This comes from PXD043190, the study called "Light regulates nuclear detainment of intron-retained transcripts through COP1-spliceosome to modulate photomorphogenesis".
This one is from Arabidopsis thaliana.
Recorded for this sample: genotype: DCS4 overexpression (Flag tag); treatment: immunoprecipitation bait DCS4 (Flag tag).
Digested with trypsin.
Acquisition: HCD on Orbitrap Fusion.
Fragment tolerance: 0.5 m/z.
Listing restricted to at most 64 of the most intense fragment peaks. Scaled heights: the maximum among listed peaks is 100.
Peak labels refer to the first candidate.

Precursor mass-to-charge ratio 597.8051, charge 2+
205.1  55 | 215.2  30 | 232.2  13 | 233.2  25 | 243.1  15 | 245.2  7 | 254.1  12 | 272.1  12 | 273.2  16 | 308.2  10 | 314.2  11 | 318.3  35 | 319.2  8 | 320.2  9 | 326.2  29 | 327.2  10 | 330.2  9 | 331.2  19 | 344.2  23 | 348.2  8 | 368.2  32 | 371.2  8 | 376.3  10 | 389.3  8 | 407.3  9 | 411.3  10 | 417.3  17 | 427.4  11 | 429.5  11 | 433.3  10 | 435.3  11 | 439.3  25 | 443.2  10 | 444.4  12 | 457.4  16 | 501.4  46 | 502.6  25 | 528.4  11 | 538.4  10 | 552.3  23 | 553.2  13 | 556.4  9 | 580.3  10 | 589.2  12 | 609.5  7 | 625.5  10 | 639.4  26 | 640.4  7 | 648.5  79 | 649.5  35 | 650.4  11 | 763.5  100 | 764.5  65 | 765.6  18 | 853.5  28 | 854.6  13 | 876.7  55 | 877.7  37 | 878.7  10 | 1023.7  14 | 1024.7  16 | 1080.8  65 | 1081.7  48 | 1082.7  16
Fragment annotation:
  205.1 y1
  368.2 y2
  552.3 y4
  639.4 y5
  243.1 b2
  344.2 b3
  457.4 b4
  556.4 b5
  326.2 b3-H2O
  439.3 b4-H2O
  538.4 b5-H2O
  625.5 b6-H2O
  215.2 a2
  528.4 a5
  640.4 y5 13C
Interpretation: ELTLVSPSYW 0.99
Mods: none | Chemical formula: C57H83N11O17 | Theoretical neutral mass: 1193.5968 Da | Precursor mass error: -1.0 ppm | Bonds covered: 7 of 9 | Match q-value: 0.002 | Specificity: one end was not made by the enzyme | Residues whose order the peaks leave open: E1-L2, P7-S8